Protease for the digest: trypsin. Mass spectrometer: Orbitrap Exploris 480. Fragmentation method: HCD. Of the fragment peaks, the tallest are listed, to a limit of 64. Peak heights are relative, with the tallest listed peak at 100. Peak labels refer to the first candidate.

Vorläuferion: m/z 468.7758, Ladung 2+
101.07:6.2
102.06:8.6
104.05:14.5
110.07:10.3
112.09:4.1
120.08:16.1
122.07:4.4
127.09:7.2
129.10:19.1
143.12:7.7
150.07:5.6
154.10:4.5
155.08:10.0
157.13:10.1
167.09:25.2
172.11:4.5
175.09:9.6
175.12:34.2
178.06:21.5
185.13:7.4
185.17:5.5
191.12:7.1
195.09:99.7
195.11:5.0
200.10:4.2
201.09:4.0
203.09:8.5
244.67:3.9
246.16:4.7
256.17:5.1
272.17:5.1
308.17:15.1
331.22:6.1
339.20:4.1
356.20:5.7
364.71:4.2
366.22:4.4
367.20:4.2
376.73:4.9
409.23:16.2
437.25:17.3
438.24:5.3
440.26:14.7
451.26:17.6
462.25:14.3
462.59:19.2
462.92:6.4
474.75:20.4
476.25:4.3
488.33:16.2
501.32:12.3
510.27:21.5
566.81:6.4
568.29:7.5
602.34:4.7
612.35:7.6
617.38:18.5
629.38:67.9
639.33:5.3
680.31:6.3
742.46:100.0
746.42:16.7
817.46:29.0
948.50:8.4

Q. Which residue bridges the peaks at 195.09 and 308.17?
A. They sit 113.08 apart, and that matches leucine or isoleucine (L/I) (residue mass 113.08).

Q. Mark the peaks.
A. y1 +R (175.12); y4 +NIV (501.32); y5 +Q (629.38); y6 +I (742.46); y7²⁺ +H (440.26); b2 +GH (195.09); b3 +I (308.17); y5-NH3 (612.35); a2 (167.09); int. IQN (356.20); immonium Q (101.07); immonium H (110.07); immonium R-NH3 (112.09)

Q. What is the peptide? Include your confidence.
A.
  GHIQNIVR (high)
Probably mixed in: QAALAMAEEGKKR [z=3] - b2 (200.10); y4 (488.33); y5 (617.38); y6 (746.42); y7 (817.46); y8 (948.50)